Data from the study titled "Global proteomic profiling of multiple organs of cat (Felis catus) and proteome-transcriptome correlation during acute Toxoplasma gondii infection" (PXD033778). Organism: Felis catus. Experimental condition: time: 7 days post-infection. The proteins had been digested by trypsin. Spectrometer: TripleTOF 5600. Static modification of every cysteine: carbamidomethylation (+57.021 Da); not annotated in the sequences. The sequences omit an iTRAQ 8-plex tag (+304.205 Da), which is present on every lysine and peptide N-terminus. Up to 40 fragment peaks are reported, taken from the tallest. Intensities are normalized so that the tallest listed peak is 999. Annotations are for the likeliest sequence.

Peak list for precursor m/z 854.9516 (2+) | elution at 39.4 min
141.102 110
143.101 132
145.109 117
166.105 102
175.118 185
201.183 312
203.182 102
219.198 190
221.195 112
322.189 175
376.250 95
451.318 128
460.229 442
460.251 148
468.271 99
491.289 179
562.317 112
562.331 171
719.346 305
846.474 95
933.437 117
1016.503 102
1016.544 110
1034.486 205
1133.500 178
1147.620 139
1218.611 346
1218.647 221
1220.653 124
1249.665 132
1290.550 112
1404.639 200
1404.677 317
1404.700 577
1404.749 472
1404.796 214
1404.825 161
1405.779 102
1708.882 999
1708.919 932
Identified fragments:
y1 +R 175.118
y4 +MGP 460.229
y9 933.437
y10 +T 1034.486
y12 +AI 1218.611
b1 +W 491.289
b2 +A 562.331
b9 1249.665
precursor 1708.882
Proposed sequence: WAITTLSGDMGPR
Match probability: 99%
Elemental formula: C68[13C]7H121N20[15N]O22S
Calculated mass: 1707.8921 Da
Bonds covered: 6 of 12
Order not fixed by the main ion series: T5-D9, M10-P12